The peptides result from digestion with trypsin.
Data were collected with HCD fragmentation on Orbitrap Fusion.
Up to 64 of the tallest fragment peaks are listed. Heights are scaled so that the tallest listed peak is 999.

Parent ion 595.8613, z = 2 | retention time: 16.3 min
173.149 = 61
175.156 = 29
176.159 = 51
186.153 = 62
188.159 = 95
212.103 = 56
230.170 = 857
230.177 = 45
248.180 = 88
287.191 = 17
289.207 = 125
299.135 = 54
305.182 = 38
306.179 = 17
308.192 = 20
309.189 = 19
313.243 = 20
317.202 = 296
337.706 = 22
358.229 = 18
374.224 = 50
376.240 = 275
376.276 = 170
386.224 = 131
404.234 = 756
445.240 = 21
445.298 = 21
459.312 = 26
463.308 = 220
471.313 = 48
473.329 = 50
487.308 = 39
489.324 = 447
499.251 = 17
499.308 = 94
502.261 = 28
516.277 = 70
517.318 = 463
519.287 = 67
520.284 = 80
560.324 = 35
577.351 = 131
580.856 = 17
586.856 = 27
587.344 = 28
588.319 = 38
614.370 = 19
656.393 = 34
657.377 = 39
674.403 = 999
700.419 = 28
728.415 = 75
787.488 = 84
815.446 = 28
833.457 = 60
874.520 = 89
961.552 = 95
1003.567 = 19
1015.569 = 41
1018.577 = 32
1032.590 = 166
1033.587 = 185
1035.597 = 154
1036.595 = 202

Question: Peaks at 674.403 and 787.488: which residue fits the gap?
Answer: The difference is 113.085, which corresponds to leucine or isoleucine (L/I), residue mass 113.084.

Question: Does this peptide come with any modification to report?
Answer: Yes, it has a TMT 6/10/11-plex tag on the N-terminus and a TMT 6/10/11-plex tag on K7.

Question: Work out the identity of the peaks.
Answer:
m/z 376.276: y1
m/z 463.308: y2
m/z 577.351: y3
m/z 674.403: y4
m/z 337.706: y4^2
m/z 787.488: y5
m/z 874.520: y6
m/z 317.202: b1
m/z 404.234: b2
m/z 517.318: b3
m/z 614.370: b4
m/z 728.415: b5
m/z 815.446: b6
m/z 445.298: y2-H2O
m/z 560.324: y3-NH3
m/z 656.393: y4-H2O
m/z 657.377: y4-NH3
m/z 386.224: b2-H2O
m/z 499.308: b3-H2O
m/z 289.207: a1
m/z 376.240: a2
m/z 489.324: a3
m/z 700.419: a5
m/z 586.856: p-H2O^2
m/z 587.344: p-NH3^2
m/z 212.103: PN internal
m/z 299.135: PNS internal
m/z 230.170: whole tag

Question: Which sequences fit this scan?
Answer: [TMT6plex]-SSLPNSK[TMT6plex]
P(correct): 99%

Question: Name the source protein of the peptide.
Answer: protein-tyrosine-phosphatase (Ptprd, A0ABK0LD14), residues 1305 to 1311.

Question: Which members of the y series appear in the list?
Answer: y1, y2, y3, y4, y5 and y6.

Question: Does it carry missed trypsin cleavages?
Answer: No, none.

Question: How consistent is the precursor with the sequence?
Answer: The calculated m/z is 595.8609, so the error is +0.7 ppm.